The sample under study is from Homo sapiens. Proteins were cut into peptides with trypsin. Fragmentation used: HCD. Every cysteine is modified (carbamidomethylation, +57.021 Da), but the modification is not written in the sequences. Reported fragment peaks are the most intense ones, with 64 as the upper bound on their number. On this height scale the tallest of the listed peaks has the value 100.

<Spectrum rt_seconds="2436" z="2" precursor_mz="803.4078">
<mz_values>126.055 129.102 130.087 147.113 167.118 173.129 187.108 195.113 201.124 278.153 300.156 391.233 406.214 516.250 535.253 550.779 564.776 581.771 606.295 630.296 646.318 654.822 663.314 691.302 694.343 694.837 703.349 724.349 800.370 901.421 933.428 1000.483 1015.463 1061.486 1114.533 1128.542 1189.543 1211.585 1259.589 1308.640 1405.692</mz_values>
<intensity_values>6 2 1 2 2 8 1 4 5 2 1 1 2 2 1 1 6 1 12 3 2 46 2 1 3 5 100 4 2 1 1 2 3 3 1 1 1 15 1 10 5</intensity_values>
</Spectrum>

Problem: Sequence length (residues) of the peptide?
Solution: 14 amino acid residues.

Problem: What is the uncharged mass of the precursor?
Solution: 1604.801 Da, which is the difference m/z − 1.00728 multiplied by 2.

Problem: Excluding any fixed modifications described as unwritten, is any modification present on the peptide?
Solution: No, none.

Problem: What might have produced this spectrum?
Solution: TVPPPVNTHQEQMK, 99%

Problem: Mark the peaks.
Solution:
ion	m/z
y1	147.113
y2	278.153
y3	406.214
y4	535.253
y5	663.314
y6	800.370
y7	901.421
y8	1015.463
y9	1114.533
y10	1211.585
y10²⁺	606.295
y11	1308.640
y11²⁺	654.822
y12	1405.692
y12²⁺	703.349
b2	201.124
y1-H2O	129.102
y1-NH3	130.087
y12-H2O²⁺	694.343
y12-NH3²⁺	694.837
a2	173.129
PP-CO internal	167.118
PP internal	195.113
VPPP internal	391.233

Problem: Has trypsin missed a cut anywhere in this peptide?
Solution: It has none.

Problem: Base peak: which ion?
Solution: Ion y12²⁺ is the peak at m/z 703.349: the last 12 residues (PPPVNTHQEQMK), charge 2+.